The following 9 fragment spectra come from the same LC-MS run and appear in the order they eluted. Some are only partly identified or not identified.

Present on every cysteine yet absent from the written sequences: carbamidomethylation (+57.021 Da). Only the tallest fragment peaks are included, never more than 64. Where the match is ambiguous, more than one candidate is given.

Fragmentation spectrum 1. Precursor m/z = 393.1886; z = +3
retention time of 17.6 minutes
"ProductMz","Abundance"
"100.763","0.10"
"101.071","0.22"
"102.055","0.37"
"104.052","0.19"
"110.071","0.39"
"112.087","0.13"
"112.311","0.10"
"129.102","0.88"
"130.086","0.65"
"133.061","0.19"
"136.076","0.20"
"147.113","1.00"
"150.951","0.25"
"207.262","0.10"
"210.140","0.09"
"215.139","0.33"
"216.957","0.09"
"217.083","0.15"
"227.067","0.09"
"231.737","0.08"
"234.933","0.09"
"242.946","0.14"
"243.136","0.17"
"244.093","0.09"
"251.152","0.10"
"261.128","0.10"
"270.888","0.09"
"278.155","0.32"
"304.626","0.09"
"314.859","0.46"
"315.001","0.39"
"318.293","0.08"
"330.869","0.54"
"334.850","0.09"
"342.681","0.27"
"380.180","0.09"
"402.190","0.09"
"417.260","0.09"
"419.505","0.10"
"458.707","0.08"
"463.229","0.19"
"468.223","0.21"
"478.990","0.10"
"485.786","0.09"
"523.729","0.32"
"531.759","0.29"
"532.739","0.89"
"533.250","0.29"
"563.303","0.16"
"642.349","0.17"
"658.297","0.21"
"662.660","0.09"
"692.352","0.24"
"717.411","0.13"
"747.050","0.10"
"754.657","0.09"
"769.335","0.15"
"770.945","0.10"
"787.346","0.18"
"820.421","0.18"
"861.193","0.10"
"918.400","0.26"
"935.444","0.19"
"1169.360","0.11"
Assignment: IEDQEREMK
Certainty: 99%
Molecular formula: C47H80N14O19S; Monoisotopic mass: 1176.5445 Da; Precursor error: -0.4 ppm; Protein match: Kinesin heavy chain isoform 5C (KIF5C, O60282); Species: Homo sapiens
Peak identities: y1 147.113; y8^2 532.739; y1-18 129.102; y1-17 130.086; E immonium 102.055; a2 215.139; y8-18^2 523.729; y2 278.155; y7-17 918.400; y5 692.352; Q immonium 101.071; y7^2 468.223; y7 935.444; M immonium 104.052; y6 820.421; b2 243.136; y4 563.303; R-17 immonium 112.087; y2-17 261.128; y6-17^2 402.190

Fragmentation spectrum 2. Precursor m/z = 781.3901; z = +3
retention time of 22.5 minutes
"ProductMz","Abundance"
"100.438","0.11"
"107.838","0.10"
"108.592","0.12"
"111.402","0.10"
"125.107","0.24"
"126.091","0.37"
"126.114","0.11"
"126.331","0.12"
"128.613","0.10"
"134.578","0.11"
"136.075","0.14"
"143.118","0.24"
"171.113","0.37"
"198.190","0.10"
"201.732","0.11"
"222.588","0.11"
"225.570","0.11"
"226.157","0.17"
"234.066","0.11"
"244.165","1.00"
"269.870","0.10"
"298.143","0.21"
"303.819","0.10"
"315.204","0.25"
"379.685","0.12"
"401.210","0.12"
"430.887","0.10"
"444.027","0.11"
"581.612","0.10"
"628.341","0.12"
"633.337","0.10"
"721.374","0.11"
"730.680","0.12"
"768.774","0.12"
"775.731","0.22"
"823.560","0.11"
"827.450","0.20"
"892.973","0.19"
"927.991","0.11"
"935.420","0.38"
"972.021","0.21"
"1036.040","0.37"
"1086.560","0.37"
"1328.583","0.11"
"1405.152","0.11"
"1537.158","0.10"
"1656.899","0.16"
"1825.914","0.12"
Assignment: (+42.01)-KTESASVQGRNTDVAQSPEAPK
Certainty: 90%
Molecular formula: C96H160N30O38; Monoisotopic mass: 2341.1510 Da; Precursor error: -1.1 ppm; Protein match: Ribosome-binding protein 1 (RRBP1, Q9P2E9); Species: Homo sapiens
Peak identities: y2 244.165; b1 171.113; b10 1086.560; y3 315.204; a1 143.118; p-17^3 775.731; internal PEA 298.143; y2-18 226.157; y6 628.341; b3 401.210

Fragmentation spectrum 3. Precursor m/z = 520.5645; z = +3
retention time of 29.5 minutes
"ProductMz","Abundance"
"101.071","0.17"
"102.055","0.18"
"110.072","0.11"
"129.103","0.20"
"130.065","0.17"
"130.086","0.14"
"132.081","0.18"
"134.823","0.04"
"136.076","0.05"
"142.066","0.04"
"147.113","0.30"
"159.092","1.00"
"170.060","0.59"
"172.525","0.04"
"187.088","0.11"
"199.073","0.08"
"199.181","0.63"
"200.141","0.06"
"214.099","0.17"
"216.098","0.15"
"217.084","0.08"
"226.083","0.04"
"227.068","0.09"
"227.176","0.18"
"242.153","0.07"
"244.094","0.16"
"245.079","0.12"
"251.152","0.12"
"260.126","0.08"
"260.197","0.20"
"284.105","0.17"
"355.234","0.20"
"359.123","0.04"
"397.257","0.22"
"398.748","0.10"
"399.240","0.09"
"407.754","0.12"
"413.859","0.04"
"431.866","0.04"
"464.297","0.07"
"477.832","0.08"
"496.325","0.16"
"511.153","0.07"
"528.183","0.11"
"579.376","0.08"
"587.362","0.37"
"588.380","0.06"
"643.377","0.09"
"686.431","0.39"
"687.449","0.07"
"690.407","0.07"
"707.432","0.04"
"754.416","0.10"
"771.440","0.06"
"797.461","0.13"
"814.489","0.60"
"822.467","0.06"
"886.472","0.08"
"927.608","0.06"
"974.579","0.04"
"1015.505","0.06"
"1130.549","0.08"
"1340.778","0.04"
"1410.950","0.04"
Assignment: WNEDEDQM(+15.99)VHLK
Certainty: 90%
Molecular formula: C66H98N18O24S; Monoisotopic mass: 1558.6722 Da; Precursor error: -0.3 ppm; Protein match: Dihydropyrimidine dehydrogenase [NADP(+)] (DPYD, Q12882); Species: Homo sapiens
Peak identities: W immonium 159.092; y1 147.113; y3 397.257; y2 260.197; y1-18 129.103; E immonium 102.055; Q immonium 101.071; b2-17 284.105; y4 496.325; y1-17 130.086; H immonium 110.072; internal NED 359.123

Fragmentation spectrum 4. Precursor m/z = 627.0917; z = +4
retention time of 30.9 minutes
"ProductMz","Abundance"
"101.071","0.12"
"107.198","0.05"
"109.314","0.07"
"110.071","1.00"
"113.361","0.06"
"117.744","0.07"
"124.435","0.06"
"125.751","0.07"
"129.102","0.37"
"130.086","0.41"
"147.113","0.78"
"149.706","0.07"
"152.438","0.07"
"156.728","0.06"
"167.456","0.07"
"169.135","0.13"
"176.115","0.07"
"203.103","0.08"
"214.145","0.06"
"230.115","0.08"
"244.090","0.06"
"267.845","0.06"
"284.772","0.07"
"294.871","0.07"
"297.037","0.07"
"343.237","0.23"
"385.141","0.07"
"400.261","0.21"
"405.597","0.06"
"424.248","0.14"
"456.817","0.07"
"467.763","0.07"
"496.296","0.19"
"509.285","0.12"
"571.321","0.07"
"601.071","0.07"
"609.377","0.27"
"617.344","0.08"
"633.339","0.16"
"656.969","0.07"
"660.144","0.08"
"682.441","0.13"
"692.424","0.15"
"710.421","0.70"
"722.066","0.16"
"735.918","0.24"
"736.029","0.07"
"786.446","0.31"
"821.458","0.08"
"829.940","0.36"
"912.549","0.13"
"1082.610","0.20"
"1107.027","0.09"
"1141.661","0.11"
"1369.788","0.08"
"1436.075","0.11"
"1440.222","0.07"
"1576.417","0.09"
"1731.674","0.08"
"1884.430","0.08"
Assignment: RPELLTHSTTEVTQPRTNTPVK
Certainty: 90%
Molecular formula: C107H181N33O36; Monoisotopic mass: 2504.3347 Da; Precursor error: +1.2 ppm; Protein match: General transcription factor II-I (GTF2I, P78347); Species: Homo sapiens
Peak identities: H immonium 110.071; y1 147.113; b6 710.421; y1-17 130.086; y1-18 129.102; y15^2 829.940; b5 609.377; y13^2 735.918; y3 343.237; b4 496.296; b11^2 633.339; b6-18 692.424; b7^2 424.248; y8 912.549; b9-18^2 509.285; Q immonium 101.071; y10 1141.661; internal TQ 230.115; internal TT 203.103; b8^2 467.763; y10^2 571.321

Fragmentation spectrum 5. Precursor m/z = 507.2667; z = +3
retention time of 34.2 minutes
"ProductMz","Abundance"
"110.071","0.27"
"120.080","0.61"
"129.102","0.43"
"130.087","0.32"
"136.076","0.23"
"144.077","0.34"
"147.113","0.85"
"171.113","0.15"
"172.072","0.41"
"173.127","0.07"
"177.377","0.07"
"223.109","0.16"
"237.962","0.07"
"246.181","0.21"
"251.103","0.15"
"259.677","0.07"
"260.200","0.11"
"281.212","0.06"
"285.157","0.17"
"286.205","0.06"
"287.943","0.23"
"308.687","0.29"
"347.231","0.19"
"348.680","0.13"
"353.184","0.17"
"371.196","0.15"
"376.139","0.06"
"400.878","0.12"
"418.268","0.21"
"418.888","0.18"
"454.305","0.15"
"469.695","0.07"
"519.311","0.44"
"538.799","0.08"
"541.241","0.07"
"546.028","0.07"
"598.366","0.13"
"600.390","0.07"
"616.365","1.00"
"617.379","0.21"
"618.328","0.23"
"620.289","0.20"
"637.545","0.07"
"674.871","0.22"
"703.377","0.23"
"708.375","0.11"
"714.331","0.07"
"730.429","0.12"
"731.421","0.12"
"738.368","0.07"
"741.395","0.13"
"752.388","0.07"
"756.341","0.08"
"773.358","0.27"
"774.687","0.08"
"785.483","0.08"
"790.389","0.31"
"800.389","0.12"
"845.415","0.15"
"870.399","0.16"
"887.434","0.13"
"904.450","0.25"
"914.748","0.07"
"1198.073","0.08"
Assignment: NGLSRDFNPTATVK
Certainty: 99%
Molecular formula: C65H106N20O22; Monoisotopic mass: 1518.7791 Da; Precursor error: -0.5 ppm; Protein match: Hexokinase-1 (HK1, P19367); Species: Homo sapiens
Peak identities: y6 616.365; y1 147.113; F immonium 120.080; y5 519.311; y1-18 129.102; b2 172.072; a2 144.077; y1-17 130.087; b7 790.389; y6^2 308.687; b7-17 773.358; y13^2 703.377; y11^2 618.328; y12^2 674.871; y4 418.268; y2 246.181; y3 347.231; b3 285.157; internal GL 171.113; internal PTAT 371.196; y6-18 598.366

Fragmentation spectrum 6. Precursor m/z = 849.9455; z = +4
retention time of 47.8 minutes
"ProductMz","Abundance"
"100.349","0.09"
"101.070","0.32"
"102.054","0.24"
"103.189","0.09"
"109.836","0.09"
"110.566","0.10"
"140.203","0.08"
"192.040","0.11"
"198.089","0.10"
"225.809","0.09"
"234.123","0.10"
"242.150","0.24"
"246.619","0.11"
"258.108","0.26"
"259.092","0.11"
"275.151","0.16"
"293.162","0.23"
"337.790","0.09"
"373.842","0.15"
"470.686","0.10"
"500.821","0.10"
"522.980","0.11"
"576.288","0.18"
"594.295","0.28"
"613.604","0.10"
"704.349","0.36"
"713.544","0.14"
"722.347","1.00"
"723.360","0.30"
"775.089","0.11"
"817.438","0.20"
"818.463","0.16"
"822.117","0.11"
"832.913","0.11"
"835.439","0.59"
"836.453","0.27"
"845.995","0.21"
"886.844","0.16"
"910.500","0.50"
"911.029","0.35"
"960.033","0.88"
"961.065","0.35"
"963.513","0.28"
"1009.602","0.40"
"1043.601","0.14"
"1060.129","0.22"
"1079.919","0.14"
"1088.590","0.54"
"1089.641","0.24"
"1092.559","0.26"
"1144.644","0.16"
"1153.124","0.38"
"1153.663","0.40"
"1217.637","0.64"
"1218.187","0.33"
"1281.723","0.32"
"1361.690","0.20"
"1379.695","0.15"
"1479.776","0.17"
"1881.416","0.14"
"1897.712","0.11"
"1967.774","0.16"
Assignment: (+42.01)-LHTEAQIQEEGTVVELTGRQSSEITRTITK
Certainty: 90%
Molecular formula: C143H242N42O53; Monoisotopic mass: 3395.7532 Da; Precursor error: -0.1 ppm; Protein match: Alpha-2-macroglobulin (A2M, P01023); Species: Homo sapiens
Peak identities: b6 722.347; y17^2 960.033; y22^2 1217.637; b7 835.439; y16^2 910.500; y21^2 1153.124; Q immonium 101.070; b5 594.295; E immonium 102.054; b2 293.162; b2-18 275.151

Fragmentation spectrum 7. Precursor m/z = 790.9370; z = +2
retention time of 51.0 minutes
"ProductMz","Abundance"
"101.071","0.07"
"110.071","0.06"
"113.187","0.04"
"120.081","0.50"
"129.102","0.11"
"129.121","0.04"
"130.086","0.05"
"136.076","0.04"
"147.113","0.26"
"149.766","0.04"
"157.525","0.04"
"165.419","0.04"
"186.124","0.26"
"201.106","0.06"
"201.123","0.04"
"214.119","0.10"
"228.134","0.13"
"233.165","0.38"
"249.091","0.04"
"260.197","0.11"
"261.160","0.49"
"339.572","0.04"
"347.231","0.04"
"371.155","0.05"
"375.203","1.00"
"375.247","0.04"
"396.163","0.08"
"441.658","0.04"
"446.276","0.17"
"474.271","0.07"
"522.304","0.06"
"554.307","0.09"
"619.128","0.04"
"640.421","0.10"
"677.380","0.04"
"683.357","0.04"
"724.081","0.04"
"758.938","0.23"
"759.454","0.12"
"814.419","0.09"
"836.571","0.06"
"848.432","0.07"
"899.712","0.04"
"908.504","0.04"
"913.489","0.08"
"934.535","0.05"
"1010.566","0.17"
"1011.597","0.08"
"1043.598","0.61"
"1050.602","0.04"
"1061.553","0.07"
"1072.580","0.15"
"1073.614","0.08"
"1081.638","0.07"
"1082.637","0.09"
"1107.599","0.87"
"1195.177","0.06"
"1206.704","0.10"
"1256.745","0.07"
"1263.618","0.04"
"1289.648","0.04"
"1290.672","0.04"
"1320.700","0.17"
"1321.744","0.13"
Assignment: FLNVPM(+15.99)FRNVSLK
Certainty: 99%
Molecular formula: C73H117N19O18S; Monoisotopic mass: 1579.8545 Da; Precursor error: +3.1 ppm; Protein match: Exportin-1 (XPO1, O14980); Species: Homo sapiens
Peak identities: b3 375.203; y9 1107.599; y9-64 1043.598; F immonium 120.081; b2 261.160; a2 233.165; internal NV-28 186.124; y1 147.113; p-64^2 758.938; a4 446.276; y11 1320.700; internal LN 228.134; y1-18 129.102; y2 260.197; internal NV 214.119; y9^2 554.307; b4 474.271; y9-64^2 522.304; y1-17 130.086; y3 347.231; internal SL 201.123

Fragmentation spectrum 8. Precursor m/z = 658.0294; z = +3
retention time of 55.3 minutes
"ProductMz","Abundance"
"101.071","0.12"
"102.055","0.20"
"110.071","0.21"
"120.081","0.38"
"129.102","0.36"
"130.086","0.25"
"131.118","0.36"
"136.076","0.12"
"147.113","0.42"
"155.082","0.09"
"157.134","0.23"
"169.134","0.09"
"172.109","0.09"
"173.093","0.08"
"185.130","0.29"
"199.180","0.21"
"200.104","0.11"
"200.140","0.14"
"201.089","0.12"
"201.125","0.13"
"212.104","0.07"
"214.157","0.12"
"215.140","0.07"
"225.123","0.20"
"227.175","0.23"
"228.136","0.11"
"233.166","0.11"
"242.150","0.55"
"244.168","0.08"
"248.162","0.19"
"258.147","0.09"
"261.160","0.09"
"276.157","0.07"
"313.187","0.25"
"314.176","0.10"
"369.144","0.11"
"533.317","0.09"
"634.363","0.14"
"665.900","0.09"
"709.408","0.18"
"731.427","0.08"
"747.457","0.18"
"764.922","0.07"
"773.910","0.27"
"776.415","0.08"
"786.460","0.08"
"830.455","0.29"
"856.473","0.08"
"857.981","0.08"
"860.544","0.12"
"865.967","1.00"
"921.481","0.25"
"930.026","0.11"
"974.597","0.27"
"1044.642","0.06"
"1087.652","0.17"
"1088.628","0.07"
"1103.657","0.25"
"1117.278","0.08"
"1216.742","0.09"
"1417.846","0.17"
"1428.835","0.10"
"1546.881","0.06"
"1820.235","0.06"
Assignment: IQALESNLENLLTRETK
Certainty: 90%
Molecular formula: C84H146N24O30; Monoisotopic mass: 1971.0637 Da; Precursor error: +1.4 ppm; Protein match: TBC1 domain family member 4 (TBC1D4, O60343); Species: Homo sapiens
Peak identities: y15^2 865.967; b2 242.150; y1 147.113; y1-18 129.102; y14^2 830.455; y13^2 773.910; b3 313.187; y16-17^2 921.481; y1-17 130.086; E immonium 102.055; b2-17 225.123; y2 248.162; y5 634.363; a2 214.157; Q immonium 101.071; y4-18^2 258.147

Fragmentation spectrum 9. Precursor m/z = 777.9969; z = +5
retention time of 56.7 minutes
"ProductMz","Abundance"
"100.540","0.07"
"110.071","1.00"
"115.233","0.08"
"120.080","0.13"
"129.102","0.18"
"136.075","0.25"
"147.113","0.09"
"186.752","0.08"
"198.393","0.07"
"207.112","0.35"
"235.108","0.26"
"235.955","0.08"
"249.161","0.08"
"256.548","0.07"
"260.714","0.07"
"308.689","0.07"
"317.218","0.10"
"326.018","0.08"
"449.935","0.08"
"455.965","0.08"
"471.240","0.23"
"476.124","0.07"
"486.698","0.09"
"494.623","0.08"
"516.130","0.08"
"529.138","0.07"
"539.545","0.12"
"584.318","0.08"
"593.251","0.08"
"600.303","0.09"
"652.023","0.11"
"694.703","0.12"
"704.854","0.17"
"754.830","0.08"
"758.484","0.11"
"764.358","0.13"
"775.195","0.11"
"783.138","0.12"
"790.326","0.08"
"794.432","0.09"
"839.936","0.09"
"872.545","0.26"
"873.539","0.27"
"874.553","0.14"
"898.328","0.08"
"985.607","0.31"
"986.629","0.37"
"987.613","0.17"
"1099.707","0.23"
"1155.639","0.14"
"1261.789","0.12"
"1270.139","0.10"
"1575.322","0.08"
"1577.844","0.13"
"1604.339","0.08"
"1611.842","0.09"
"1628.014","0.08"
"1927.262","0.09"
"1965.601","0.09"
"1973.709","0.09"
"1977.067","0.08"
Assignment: SFVHLEPMSHELPCGHTQTVQAHYILNGGTLLGLK as its M+1 isotope
Certainty: 55%
Peak identities: H immonium 110.071; a2 207.112; y10 985.607; b2 235.108; Y immonium 136.075; b4 471.240; y1-18 129.102; F immonium 120.080; y8 758.484; y3 317.218; y1 147.113; y22^3 794.432; b5 584.318

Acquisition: Species: Homo sapiens. Peptides were generated by digestion with trypsin. Fragmentation type: HCD.